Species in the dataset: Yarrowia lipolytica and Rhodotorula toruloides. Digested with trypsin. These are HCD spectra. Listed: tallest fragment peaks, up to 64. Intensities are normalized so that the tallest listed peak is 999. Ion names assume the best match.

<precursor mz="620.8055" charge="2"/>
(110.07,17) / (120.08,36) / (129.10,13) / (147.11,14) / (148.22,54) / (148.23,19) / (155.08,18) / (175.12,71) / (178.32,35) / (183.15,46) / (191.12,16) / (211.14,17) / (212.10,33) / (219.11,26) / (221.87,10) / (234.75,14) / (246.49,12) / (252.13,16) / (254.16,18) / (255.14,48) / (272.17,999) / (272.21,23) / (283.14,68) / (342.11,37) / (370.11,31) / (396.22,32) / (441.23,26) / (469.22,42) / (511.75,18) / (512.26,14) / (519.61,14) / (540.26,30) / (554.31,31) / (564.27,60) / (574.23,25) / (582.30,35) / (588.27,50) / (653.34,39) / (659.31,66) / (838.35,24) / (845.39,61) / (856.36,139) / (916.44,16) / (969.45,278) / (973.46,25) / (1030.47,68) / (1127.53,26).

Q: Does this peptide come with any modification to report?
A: No, there is none to report.

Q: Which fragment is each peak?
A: int. PG (155.08); y1 (175.12); a2 (183.15); b2 (211.14); int. PGG (212.10); y2-H2O (254.16); y2-NH3 (255.14); y2 (272.17); int. PGGA (283.14); b5 (396.22); int. PGGAW (469.22); int. PGGAWA (540.26); a6 (554.31); y12^2+ (564.27); b6 (582.30); y6 (588.27); b7 (653.34); y7 (659.31); y8 (845.39); y9 (916.44); b11 (969.45); y10 (973.46); y11 (1030.47); y12 (1127.53)

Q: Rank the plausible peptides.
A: LPGGAWAGGSDPR
Confidence: 0.99
Alternatives: none in contention

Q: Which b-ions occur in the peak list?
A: b2, b5, b6, b7 and b11.

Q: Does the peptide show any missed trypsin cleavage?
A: Missed sites: 0.